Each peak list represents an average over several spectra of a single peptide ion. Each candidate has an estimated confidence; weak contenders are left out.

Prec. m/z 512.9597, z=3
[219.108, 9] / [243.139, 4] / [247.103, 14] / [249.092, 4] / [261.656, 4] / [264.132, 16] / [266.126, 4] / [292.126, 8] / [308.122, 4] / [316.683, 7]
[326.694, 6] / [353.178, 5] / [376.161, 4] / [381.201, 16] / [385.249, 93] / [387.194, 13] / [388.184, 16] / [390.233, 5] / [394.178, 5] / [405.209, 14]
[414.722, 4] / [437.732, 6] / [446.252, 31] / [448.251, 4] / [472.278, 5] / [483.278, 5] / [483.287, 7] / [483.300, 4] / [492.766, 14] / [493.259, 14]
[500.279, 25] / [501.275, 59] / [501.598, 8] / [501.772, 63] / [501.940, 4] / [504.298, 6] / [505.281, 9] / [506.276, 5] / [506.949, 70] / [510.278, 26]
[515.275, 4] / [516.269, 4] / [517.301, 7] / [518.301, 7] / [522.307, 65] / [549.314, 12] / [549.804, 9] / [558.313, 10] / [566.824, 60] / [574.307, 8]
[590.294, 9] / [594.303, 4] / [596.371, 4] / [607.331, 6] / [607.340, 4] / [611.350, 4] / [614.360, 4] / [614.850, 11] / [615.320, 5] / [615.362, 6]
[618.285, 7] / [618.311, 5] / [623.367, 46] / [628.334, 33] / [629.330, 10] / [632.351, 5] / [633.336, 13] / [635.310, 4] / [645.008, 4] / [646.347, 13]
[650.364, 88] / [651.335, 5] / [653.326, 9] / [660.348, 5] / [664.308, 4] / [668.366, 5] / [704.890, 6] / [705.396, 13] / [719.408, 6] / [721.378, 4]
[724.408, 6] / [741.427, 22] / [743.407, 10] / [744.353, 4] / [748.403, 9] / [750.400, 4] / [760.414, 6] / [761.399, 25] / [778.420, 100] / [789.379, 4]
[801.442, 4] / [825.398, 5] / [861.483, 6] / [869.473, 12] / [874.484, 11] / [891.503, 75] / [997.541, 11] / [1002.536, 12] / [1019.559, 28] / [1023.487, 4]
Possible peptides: {"QYLLQLQQHPLR": 0.99}
Elemental formula: C70H113N21O18
Theoretical neutral mass: 1535.8572 Da
Matched intensity: 73%
Annotated peaks:
ion	m/z
y6	778.42
y3	385.25
y5	650.36
y7	891.50
precursor-H2O³⁺	506.95
y4	522.31
y8-NH3²⁺	501.77
y9²⁺	566.82
y10²⁺	623.37
b5-H2O	628.33
y7²⁺	446.25
y8	1019.56
y8²⁺	510.28
b4-H2O	500.28
y6-NH3	761.40
b6-H2O	741.43
a2	264.13
y6-NH3²⁺	381.20
b3-NH3	388.18
b3	405.21
b5	646.35
y5-NH3	633.34
b3-H2O	387.19
y8-NH3	1002.54
b7-H2O	869.47
y7-NH3	874.48
y10-NH3²⁺	614.85
b8-H2O	997.54
y9-NH3²⁺	558.31
b5-NH3	629.33
y4-NH3	505.28
b2	292.13
internal LQLQ	483.29
y10-NH3²⁺ 13C	615.36
y4-H2O	504.30
y11²⁺	704.89
internal QQH	394.18
internal YLL	390.23
y4-NH3 13C	506.28
y4²⁺	261.66
internal QH	266.13

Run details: Organism: Zea mays. The spectra were recorded with CID fragmentation.